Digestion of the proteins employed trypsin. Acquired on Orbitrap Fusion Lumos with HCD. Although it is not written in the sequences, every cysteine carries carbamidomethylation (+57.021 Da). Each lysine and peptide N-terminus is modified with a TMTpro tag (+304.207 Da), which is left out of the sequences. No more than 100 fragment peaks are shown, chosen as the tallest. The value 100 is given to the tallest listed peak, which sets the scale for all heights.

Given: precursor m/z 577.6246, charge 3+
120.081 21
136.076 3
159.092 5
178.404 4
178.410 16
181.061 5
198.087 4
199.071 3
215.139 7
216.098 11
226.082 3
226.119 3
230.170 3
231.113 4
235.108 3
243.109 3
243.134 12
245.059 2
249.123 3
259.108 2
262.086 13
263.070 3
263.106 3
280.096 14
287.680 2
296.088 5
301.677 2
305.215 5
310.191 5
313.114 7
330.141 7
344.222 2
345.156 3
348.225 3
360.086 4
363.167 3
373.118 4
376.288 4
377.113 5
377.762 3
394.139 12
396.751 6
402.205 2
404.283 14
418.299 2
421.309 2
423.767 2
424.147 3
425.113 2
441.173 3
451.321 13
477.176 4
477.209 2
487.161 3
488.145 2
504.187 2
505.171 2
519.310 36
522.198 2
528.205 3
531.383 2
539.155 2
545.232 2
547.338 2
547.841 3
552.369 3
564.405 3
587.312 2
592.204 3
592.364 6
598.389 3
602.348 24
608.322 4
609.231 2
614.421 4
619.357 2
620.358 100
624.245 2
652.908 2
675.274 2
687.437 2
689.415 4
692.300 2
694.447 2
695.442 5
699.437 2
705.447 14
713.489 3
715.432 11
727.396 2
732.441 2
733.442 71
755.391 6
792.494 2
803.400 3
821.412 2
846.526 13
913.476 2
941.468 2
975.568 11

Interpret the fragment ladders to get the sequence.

Precursor (3+) at m/z 577.6246: neutral mass 1729.852 Da.

The y ions, taken from the C-terminus, build up from water plus a proton (19.018):
y2 280.096: +261.078 = possibly C(+57.02) + T, or M(+15.99) + N (order not shown)
y3 394.139: +114.043 = N
y4 522.198: +128.059 = Q
y5 609.231: +87.033 = S
Final y -> MH+: 1121.63 = residues left unassigned

b series, read from the N-terminus, beginning at a proton (1.007):
b1 404.283: +403.276 = V with the terminal +304.21
b2 519.310: +115.027 = D
b3 620.358: +101.048 = T
b4 733.442: +113.084 = L/I
b5 846.526: +113.084 = L/I
b6 975.568: +129.042 = E

Across the two ladders, b 975.568 to the complement of y 609.231: 147.07 = F

These singly charged ions give only part of the sequence: VDTLLEFSQN[261.078 Da]. Leu and Ile weigh the same, so both are written L.

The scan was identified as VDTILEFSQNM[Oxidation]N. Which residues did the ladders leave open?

M[Oxidation]N weighs 261.078, for the gap of 261.078.
Whole peptide: calculated 1729.852 Da, measured 1729.852.

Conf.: 0.99
Assignments: 120.081 [imm(F)]; 215.139 [TI internal]; 216.098 [y2-CH4SO]; 235.108 [FS internal]; 243.109 [QN internal]; 243.134 [LE internal]; 262.086 [y2-H2O]; 263.070 [y2-NH3]; 280.096 [y2]; 305.215 [whole tag]; 330.141 [y3-CH4SO]; 345.156 [FSQ-H2O internal]; 363.167 [FSQ internal]; 376.288 [a1]; 377.113 [y3-NH3]; 394.139 [y3]; 404.283 [b1]; 477.176 [SQNM[Oxidation] internal]; 477.209 [FSQN internal]; 504.187 [y4-H2O]; 505.171 [y4-NH3]; 519.310 [b2]; 522.198 [y4]; 545.232 [y5-CH4SO]; 592.204 [y5-NH3]; 592.364 [a3]; 602.348 [b3-H2O]; 609.231 [y5]; 620.358 [b3]; 692.300 [y6-CH4SO]; 705.447 [a4]; 715.432 [b4-H2O]; 733.442 [b4]; 846.526 [b5]; 975.568 [b6]